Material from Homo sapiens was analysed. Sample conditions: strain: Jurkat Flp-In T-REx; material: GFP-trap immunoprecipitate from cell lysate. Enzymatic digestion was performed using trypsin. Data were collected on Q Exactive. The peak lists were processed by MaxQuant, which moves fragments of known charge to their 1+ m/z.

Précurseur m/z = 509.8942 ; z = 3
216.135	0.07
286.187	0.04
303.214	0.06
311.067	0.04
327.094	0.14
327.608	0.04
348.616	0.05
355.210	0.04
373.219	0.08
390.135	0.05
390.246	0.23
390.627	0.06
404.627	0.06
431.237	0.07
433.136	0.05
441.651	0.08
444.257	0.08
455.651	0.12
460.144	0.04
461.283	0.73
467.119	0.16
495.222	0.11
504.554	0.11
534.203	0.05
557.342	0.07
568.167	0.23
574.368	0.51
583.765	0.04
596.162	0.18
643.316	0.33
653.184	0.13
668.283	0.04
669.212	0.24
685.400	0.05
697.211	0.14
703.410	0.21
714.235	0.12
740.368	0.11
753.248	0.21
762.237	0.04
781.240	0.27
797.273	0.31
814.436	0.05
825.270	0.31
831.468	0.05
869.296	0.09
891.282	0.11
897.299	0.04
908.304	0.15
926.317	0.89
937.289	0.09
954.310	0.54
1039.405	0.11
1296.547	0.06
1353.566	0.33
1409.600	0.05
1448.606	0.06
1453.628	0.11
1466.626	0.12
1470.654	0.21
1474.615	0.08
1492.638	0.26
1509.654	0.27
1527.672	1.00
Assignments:
ion	m/z
y2	303.214
y3	390.246
y4	461.283
y5	574.368
y6	703.410
y7	831.468
y13	1470.654
b5	467.119
b6	596.162
b7	697.211
b8	825.270
b9	954.310
b13	1353.566
y2-NH3	286.187
y3-NH3	373.219
y4-NH3	444.257
y5-NH3	557.342
y6-H2O	685.400
y7-NH3	814.436
y13-NH3	1453.628
b9-NH3	937.289
b13-H2O++	668.283
a6	568.167
a7	669.212
a8	797.273
a9	926.317
p	1527.672
Rank 1: GGGEQETQELASKR with a calcium ion in place of two protons (+37.947 Da) (unlocalised) 90%
Organism: Homo sapiens
Observed mass: 1526.661 Da